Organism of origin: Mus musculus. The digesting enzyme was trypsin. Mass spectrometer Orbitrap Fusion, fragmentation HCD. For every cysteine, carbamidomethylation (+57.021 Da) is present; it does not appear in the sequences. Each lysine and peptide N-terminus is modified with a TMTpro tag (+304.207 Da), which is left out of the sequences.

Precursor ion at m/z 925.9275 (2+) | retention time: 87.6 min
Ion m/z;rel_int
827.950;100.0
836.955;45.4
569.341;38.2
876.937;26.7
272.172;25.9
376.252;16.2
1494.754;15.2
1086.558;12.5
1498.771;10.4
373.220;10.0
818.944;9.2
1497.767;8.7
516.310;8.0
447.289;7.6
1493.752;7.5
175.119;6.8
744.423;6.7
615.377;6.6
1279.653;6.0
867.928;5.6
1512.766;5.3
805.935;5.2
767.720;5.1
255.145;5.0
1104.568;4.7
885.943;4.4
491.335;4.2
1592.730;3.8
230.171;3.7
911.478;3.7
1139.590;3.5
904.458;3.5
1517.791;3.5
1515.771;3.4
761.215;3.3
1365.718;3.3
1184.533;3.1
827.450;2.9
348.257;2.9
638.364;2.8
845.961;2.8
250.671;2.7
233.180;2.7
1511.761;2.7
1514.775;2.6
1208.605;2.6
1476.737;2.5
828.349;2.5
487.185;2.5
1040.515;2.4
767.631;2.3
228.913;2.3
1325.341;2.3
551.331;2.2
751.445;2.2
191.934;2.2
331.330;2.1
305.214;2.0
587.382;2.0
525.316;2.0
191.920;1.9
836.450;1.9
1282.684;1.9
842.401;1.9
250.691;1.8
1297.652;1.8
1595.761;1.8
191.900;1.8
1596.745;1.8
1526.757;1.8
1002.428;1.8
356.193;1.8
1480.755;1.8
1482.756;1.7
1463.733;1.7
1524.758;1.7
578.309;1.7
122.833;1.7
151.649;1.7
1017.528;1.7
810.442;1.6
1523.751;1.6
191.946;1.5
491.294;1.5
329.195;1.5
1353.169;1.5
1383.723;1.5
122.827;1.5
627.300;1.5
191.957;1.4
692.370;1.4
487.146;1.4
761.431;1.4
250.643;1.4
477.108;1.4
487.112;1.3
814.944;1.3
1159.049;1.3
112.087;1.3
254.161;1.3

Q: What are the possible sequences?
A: AAS(+79.97)VECIS(+79.97)PVTPR (almost certain, 99%)

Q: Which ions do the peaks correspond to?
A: 112.087 imm(R-NH3) | 175.119 y1 | 254.161 y2-H2O | 255.145 y2-NH3 | 272.172 y2 | 305.214 tag ion | 348.257 a1 | 356.193 y3-NH3 | 373.220 y3 | 376.252 b1 | 447.289 b2 | 516.310 b3-H3PO4 | 551.331 y5-H2O | 569.341 y5 | 615.377 b4-H3PO4 | 638.364 y6-H3PO4 | 744.423 b5-H3PO4 | 751.445 y7-H3PO4 | 842.401 b5 | 876.937 parent-H3PO4++ | 904.458 b6-H3PO4 | 911.478 y8-H3PO4 | 1002.428 b6 | 1017.528 b7-H3PO4 | 1040.515 y9-H3PO4 | 1139.590 y10-H3PO4 | 1184.533 b8-H3PO4

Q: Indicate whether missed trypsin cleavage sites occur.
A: No missed cleavages.

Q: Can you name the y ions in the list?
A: y1, y2, y3 and y5.

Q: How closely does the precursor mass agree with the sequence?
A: m/z (calc) = 925.9258; error = +1.8 ppm.

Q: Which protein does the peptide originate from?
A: SHC-transforming protein 3 (Shc3, Q61120), residues 352 to 364.